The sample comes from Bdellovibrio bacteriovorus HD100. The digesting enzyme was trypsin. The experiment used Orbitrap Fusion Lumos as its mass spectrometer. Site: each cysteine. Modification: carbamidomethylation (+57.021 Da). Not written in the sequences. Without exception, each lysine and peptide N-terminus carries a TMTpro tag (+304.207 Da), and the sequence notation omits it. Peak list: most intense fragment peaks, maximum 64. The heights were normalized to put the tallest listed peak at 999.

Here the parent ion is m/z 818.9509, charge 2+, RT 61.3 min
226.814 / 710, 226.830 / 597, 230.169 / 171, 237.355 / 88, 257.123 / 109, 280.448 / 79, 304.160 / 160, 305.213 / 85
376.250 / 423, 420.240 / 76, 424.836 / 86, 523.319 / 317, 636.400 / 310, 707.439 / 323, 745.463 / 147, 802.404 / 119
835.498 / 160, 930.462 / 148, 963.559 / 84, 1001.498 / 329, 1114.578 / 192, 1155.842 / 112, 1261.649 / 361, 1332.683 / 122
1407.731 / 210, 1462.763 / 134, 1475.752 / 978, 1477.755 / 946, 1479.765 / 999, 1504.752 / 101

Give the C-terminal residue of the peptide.
Residue: arginine (R).

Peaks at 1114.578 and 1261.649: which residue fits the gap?
The step is 147.071; phenylalanine (F) has residue mass 147.068 and matches it.

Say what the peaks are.
304.160  y2
802.404  y6
930.462  y7
1001.498  y8
1114.578  y9
1261.649  y10
376.250  b1
523.319  b2
636.400  b3
707.439  b4
835.498  b5
963.559  b6
305.213  tag ion

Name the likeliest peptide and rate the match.
AFLAQQQLEER - very strong, 99%